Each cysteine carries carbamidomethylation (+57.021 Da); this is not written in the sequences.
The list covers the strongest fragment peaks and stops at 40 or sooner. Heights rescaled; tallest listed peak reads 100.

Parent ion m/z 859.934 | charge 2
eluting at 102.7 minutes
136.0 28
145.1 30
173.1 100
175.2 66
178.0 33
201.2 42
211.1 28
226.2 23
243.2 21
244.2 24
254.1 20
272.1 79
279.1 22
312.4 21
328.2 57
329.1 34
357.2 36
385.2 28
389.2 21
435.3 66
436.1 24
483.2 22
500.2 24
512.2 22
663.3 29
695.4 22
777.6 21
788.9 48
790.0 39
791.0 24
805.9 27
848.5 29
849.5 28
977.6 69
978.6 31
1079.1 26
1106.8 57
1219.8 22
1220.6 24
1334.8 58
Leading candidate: (carb)-EVLDLEEANLDLFR
Confidence: medium
Competing matches: none
Measured neutral mass: 1717.853 Da
Explained peaks: 145.1: a1; 173.1: b1; 175.2: y1; 244.2: a2; 254.1: b2-H2O; 272.1: b2; 357.2: a3; 385.2: b3; 435.3: y3; 436.1: y3 iso1; 483.2: b4-NH3; 500.2: b4; 663.3: y5; 777.6: y6; 848.5: y7; 977.6: y8; 978.6: y8 iso1; 1106.8: y9; 1219.8: y10; 1334.8: y11

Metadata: Protease: trypsin. The spectra were recorded with HCD fragmentation. Fragment tolerance: 0.5 m/z.